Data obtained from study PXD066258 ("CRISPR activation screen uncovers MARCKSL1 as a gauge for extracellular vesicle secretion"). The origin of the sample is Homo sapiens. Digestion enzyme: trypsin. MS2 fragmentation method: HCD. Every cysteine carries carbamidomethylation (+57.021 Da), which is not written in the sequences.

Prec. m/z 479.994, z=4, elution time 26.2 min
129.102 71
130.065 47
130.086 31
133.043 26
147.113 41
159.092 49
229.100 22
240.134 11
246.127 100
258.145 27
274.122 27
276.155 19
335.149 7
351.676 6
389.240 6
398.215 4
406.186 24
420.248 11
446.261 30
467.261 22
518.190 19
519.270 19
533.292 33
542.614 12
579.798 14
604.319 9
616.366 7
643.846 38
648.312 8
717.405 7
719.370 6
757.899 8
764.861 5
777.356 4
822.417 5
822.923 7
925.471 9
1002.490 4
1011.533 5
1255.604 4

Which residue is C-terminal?
The residue is lysine (K).

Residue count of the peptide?
16 residues long.

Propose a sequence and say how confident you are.
1. CIEDIKRPGEWSGLEK	confident

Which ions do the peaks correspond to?
129.102 is y1-H2O+, 130.086 is y1-NH3+, 133.043 is a1+, 147.113 is y1+, 159.092 is Imm-W, 246.127 is a2+, 258.145 is y2-H2O+, 274.122 is b2+, 276.155 is y2+, 351.676 is y6-NH3++, 389.240 is y3+, 446.261 is y4+, 467.261 is y12+++, 518.190 is b4+, 533.292 is y5+, 579.798 is y10++, 643.846 is y11++, 719.370 is y6+, 757.899 is y13++, 764.861 is b13++, 822.417 is y14++, 822.923 is y14++ M+1, 1002.490 is y9+

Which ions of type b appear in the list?
b2, b4 and b13.

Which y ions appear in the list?
y1, y2, y3, y4, y5, y6, y9, y10, y11, y12, y13 and y14.